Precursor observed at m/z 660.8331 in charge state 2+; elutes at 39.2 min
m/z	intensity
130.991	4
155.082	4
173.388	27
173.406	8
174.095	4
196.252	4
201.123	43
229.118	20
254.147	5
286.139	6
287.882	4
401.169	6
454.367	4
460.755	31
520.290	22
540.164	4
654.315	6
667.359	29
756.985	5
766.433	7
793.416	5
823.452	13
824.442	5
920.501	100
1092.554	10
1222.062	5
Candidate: DLGDPGVFPFTR - 0.99
Mods: none
Formula: C61H89N15O18
Precursor error: +0.5 ppm
Cleavages seen: 7 of 11
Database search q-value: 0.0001
From protein: Methylmalonyl-CoA mutase (scpA1, A0A0D8FXW3)
Residues: 28-39
Taxon: Ferrimicrobium acidiphilum
Order not shown by the fragments: D1-L2, P9-R12
Labelled peaks:
- int PG, 155.08
- a2, 201.12
- b2, 229.12
- b3, 286.14
- b4, 401.17
- y8++, 460.76
- y4, 520.29
- b7, 654.32
- y5, 667.36
- y6, 766.43
- y7, 823.45
- y8, 920.50
- y10, 1092.55

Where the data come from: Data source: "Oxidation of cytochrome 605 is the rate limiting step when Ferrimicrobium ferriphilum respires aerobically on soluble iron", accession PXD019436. This one is from Ferrimicrobium acidiphilum DSM 19497. Proteolysis was carried out with trypsin. Fragmentation by HCD; spectra measured on Orbitrap Fusion.